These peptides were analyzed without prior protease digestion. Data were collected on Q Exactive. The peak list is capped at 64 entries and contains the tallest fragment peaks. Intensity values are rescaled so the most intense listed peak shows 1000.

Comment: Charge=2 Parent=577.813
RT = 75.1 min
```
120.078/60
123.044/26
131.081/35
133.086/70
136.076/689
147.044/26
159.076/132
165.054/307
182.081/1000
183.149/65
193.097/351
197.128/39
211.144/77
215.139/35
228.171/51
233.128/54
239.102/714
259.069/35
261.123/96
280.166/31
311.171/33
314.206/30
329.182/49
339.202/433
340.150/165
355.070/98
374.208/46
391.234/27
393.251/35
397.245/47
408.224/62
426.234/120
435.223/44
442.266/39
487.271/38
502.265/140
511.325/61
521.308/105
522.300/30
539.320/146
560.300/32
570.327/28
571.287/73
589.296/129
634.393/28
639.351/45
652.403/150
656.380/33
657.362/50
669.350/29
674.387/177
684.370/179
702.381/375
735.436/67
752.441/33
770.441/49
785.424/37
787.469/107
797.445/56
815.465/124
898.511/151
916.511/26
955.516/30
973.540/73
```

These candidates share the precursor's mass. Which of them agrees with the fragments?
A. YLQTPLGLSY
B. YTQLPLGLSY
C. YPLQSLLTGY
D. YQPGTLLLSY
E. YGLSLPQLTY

C
The b and y ions that match come to 2 for A, 2 for B, 11 for C, 2 for D and 2 for E.

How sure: 98%
Peak labels: 182.081: y_1 | 239.102: y_2 | 340.150: y_3 | 261.123: b_2 | 374.208: b_3 | 502.265: b_4 | 589.296: b_5 | 702.381: b_6 | 815.465: b_7 | 916.511: b_8 | 973.540: b_9 | 435.223: y_4-H2O | 571.287: b_5-H2O | 684.370: b_6-H2O | 955.516: b_9-H2O | 233.128: a_2 | 674.387: a_6 | 787.469: a_7 | 131.081: int TG-CO | 159.076: int TG | 183.149: int PL-CO | 197.128: int LT-H2O | 211.144: int PL | 215.139: int LT | 311.171: int LQS-H2O | 314.206: int SLL | 329.182: int LQS | 339.202: int PLQ | 426.234: int PLQS | 442.266: int LQSL | 539.320: int PLQSL | 652.403: int PLQSLL | 136.076: imm(Y)